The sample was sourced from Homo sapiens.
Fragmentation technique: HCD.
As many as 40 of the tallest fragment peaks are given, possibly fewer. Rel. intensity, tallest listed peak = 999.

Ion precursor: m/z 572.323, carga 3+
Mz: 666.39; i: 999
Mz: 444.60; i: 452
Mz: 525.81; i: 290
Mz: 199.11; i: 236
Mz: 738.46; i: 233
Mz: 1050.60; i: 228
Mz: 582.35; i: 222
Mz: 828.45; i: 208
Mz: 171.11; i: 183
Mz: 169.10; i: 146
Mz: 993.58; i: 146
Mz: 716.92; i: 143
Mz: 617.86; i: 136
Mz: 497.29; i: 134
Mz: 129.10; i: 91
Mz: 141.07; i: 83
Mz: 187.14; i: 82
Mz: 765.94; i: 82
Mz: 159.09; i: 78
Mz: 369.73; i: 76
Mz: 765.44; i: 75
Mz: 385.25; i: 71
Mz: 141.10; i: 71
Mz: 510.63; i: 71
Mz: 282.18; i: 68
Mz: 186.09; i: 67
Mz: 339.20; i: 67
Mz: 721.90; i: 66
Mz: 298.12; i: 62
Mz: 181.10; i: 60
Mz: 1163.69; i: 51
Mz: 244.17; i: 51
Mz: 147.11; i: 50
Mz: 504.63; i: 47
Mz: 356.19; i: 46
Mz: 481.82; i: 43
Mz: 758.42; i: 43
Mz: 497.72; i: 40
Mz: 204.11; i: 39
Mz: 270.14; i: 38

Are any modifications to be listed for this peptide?
Nope.

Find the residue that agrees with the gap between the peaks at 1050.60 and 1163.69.
The match is leucine or isoleucine (L/I): gap 113.09, residue mass 113.08.

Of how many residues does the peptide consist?
18 amino acid residues.

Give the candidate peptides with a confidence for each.
1. GGAPTPALGPSAPQKPLR (almost certain)

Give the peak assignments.
141.10 [internal AP-28], 169.10 [internal AP], 171.11 [internal LG], 181.10 [internal PT-18], 186.09 [b_3], 199.11 [internal PT], 270.14 [internal APT], 282.18 [internal PAL], 339.20 [internal PALG], 369.73 [y_6^2+], 385.25 [y_3], 497.29 [y_9^2+], 510.63 [y_15^3+], 525.81 [y_10^2+], 582.35 [y_11^2+], 617.86 [y_12^2+], 666.39 [y_13^2+], 716.92 [y_14^2+], 738.46 [y_6], 765.44 [y_15^2+], 765.94 [y_15^2+ isotope], 993.58 [y_9], 1050.60 [y_10], 1163.69 [y_11]